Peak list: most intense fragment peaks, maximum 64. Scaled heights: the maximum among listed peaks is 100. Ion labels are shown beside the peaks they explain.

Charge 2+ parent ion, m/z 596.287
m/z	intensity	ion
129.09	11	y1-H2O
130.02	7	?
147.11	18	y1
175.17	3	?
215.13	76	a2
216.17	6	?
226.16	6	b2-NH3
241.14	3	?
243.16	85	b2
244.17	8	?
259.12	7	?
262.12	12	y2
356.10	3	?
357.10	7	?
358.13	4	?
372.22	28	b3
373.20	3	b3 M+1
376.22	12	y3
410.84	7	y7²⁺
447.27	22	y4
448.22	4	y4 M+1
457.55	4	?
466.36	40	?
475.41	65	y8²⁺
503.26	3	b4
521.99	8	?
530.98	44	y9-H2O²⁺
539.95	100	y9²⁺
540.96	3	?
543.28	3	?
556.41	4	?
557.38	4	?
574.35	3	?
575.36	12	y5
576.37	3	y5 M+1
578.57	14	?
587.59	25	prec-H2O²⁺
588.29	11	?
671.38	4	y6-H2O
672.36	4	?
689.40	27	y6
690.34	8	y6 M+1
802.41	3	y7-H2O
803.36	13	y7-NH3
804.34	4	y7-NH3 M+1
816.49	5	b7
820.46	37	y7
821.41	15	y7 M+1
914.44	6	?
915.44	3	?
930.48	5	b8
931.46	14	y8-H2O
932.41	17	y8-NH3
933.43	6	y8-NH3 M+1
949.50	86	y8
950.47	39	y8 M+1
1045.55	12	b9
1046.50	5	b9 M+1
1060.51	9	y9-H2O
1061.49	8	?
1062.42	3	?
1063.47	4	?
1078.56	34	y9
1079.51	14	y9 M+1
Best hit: IEEMNKANDK
Estimated confidence: high, 99%
Modified residues: none | Elemental formula: C48H82N14O19S | Share of listed intensity explained: 84% | Bonds covered: 9 of 9 | Protein: Small ribosomal subunit protein uS19 (rpsS, B8I7Y3) | Residues: 19-28 | Organism: Ruminiclostridium cellulolyticum | Measured neutral mass: 1190.559 Da

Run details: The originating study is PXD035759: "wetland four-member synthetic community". Experimental condition: organism: Ruminiclostridium cellulolyticum + Desulfovibrio vulgaris + Methanospirillum hungatei + Methanosaeta concilii; strain: H10 + Hildenborough + JF-1 + GP6; material: cells (quad-culture cell pellet); medium: modified VM medium with 10 g/L cellulose. enzyme=trypsin. Instrument: LTQ Orbitrap Elite (fragmentation by HCD). Fragments were measured at unit resolution, so match them within 0.5 m/z.